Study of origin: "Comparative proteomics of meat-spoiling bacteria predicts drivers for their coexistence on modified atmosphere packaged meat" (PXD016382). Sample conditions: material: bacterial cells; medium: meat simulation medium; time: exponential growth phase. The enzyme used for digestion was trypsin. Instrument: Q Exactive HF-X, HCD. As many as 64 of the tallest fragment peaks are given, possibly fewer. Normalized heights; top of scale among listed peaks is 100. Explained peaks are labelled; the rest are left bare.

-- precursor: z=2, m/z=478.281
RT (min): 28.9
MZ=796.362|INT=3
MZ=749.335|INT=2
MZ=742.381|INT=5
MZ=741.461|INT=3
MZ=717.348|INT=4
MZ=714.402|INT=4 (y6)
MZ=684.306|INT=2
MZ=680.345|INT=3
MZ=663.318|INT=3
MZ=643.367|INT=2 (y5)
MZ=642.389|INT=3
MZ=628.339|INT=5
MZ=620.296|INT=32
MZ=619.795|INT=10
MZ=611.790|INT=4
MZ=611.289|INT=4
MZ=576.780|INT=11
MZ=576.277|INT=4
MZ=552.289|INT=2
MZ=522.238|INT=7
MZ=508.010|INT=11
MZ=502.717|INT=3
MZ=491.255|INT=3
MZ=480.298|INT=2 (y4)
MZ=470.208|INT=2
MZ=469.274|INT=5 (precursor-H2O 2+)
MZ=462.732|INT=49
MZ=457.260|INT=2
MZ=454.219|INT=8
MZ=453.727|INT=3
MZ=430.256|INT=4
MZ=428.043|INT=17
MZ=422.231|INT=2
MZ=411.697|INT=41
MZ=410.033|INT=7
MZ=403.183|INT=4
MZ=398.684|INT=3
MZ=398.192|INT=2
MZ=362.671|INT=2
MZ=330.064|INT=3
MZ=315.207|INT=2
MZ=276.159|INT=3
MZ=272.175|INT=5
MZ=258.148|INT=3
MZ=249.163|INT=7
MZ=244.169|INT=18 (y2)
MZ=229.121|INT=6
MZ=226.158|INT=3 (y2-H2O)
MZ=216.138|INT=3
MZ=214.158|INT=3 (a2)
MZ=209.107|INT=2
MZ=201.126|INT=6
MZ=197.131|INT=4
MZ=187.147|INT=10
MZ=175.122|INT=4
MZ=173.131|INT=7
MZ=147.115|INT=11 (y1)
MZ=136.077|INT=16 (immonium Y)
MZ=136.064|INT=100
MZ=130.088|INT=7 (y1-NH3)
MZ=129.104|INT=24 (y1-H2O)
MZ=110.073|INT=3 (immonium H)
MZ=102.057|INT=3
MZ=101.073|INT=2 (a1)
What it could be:
1) QLAYVHPK	fairly confident
Modified residues: none | Monoisotopic mass: 954.5287 Da | Explained intensity: 19% | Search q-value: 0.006 | Organism: Brochothrix thermosphacta | Observed mass: 954.547 Da | Order not shown by the fragments: Q1-L2, V5-H6